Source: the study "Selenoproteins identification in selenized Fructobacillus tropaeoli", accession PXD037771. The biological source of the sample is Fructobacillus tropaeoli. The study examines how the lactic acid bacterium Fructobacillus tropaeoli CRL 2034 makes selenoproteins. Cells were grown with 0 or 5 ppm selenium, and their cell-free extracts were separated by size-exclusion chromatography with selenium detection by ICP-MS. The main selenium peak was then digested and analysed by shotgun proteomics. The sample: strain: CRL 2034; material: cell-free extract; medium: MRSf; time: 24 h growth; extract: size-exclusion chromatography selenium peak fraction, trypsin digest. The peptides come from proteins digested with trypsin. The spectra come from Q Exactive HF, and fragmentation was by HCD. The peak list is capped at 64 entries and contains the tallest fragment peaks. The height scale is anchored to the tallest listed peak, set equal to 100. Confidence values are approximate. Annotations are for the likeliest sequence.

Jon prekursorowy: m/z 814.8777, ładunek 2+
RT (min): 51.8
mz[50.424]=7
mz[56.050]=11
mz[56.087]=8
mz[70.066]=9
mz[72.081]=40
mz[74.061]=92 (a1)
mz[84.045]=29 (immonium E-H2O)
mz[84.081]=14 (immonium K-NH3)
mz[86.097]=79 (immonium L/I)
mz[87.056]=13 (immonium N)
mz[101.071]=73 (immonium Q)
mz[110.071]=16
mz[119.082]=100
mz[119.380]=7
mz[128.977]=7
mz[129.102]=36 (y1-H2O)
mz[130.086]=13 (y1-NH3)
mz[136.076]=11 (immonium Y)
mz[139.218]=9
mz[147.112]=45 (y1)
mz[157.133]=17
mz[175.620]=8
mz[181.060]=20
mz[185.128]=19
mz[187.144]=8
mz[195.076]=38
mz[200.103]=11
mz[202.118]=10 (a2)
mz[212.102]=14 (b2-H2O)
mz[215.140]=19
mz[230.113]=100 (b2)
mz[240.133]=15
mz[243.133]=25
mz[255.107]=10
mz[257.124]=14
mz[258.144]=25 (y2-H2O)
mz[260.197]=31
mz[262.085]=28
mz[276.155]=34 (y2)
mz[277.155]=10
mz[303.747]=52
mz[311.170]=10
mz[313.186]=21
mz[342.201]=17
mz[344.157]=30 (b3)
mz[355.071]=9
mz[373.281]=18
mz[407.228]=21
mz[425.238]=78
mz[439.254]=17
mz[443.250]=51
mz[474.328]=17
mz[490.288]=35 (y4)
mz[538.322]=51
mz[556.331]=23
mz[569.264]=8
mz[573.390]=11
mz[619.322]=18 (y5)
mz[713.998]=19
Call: TQNM[+15.9949]GYDALETLEK (confidence 0.90)
Mods: oxidation on M4
Monoisotopic mass: 1627.7400 Da
Protein: HPr kinase/phosphorylase (hprK, A0A3F3H8E9)
Residues: 288-301
Species: Fructobacillus tropaeoli
Precursor neutral mass: 1627.741 Da
Order not shown by the fragments: T1-Q2, M4-L9, T11-L12